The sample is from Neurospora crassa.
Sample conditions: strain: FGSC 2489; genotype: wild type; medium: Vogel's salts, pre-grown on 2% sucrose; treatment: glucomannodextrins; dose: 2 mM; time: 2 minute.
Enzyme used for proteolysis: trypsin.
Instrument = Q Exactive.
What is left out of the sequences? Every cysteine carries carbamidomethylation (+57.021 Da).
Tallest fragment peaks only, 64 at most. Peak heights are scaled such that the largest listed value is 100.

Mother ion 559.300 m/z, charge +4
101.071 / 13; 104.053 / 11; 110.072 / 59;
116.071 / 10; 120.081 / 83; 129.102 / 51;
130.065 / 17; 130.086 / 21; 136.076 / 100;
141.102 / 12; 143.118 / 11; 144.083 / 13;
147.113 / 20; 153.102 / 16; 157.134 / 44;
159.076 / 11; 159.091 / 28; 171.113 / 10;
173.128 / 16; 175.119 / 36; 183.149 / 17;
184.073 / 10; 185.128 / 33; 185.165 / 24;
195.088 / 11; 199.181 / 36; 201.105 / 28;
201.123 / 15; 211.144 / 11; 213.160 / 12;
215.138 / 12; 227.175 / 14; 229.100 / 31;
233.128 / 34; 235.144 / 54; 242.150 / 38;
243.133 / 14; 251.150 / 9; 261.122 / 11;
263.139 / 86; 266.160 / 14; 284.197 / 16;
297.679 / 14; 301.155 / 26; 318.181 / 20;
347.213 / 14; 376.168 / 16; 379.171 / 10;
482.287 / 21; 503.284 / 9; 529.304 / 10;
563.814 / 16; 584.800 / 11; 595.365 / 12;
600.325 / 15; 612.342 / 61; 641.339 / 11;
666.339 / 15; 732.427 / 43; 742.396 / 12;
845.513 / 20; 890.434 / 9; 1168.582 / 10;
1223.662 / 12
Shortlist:
* YVLPMFPYPSGHLHLGHLR (99%)
Mods: none; Elemental formula: C107H156N28O23S; Calculated monoisotopic mass: 2233.1619 Da; Cleavages seen: 9 of 18; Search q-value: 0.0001; From protein: Leucine--tRNA ligase, mitochondrial (leu-5, P15181); Location: 87-105; Order not shown by the fragments: Y1-V2, L3-F6, P7-Y8, S10-H12, G16-L18
Peak assignments: 175.119 y1 | 482.287 y4 | 595.365 y5 | 732.427 y6 | 845.513 y7 | 563.814 y10++ | 1223.662 y11 | 612.342 y11++ | 742.396 y13++ | 263.139 b2 | 233.128 y4-NH3++ | 235.144 a2 | 143.118 internal LG-CO | 171.113 internal LG | 183.149 internal LP-CO | 185.165 internal VL-CO | 195.088 internal GH | 201.105 internal PM-CO | 211.144 internal LP | 213.160 internal VL | 229.100 internal PM | 251.150 internal HL | 261.122 internal PY | 376.168 internal PMF | 379.171 internal PSGH | 104.053 imm M | 110.072 imm H | 120.081 imm F | 136.076 imm Y